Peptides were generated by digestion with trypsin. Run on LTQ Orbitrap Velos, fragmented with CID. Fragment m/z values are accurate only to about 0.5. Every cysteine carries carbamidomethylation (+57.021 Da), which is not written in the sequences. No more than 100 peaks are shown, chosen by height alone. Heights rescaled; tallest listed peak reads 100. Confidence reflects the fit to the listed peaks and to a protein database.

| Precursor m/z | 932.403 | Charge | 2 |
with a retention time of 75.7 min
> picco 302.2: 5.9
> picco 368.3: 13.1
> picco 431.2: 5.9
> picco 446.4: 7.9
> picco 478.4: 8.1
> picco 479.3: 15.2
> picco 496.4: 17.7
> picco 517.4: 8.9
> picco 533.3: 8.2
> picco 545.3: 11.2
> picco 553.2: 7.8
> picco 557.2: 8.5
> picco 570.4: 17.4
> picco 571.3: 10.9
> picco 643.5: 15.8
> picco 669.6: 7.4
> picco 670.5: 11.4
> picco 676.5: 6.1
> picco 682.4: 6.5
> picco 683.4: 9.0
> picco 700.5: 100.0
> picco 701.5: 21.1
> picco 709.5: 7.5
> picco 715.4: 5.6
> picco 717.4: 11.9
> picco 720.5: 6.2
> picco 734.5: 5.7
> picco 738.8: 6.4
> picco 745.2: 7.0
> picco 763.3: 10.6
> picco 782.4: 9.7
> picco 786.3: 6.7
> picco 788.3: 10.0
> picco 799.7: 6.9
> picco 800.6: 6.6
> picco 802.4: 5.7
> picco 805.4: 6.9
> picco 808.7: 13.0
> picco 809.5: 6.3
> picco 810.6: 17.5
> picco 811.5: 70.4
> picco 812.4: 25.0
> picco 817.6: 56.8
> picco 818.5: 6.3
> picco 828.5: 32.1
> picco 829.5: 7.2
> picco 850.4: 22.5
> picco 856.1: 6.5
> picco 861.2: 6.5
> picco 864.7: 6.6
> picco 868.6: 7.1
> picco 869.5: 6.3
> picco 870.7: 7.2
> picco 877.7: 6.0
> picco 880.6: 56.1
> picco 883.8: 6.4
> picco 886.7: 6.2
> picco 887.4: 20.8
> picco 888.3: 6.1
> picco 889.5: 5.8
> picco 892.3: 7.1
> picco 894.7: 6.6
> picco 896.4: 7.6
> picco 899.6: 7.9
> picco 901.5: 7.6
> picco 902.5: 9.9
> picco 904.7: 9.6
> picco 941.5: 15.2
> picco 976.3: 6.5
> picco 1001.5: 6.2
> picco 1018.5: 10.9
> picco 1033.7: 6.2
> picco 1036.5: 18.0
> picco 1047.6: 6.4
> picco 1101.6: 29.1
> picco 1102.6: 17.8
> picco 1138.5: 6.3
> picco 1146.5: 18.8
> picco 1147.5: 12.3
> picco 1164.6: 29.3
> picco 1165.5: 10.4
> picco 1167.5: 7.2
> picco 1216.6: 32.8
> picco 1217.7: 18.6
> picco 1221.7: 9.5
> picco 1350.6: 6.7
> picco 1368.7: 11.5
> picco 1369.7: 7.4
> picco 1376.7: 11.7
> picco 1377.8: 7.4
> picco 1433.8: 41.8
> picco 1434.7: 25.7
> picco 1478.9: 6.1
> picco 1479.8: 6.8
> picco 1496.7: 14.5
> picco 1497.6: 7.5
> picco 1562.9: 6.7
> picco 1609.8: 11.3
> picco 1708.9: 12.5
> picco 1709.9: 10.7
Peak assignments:
368.3	y3 +LVH
496.4	y4 +Q
643.5	y5 +F
700.5	y6 +G
828.5	y7 +Q
941.5	y8 +L
1101.6	y9 +C
1216.6	y10 +D
1376.7	y11 +C
1433.8	y12 +G
717.4	y12²⁺
1562.9	y13 +E
817.6	y14²⁺ +A
302.2	b3 +TEA
431.2	b4 +E
763.3	b7 +GCD
1036.5	b9 +CL
1164.6	b10 +Q
1221.7	b11 +G
1368.7	b12 +F
1496.7	b13 +Q
1609.8	b14 +L
1708.9	b15 +V
478.4	y4-H2O
479.3	y4-NH3
682.4	y6-H2O
683.4	y6-NH3
811.5	y7-NH3
745.2	b7-H2O
1018.5	b9-H2O
1146.5	b10-H2O
1350.6	b12-H2O
701.5	y6 13C
812.4	y7-NH3 13C
829.5	y7 13C
1102.6	y9 13C
1165.5	b10 13C
1217.7	y10 13C
1369.7	b12 13C
1377.8	y11 13C
1434.7	y12 13C
1497.6	b13 13C
1709.9	b15 13C
Ranked matches:
* TEAEGCDCLQGFQLVH - 0.99
PTMs: only the fixed ones | Monoisotopic mass: 1862.7927 Da | Specificity: one end was not made by the enzyme | Stretches of unproven order: T1-E2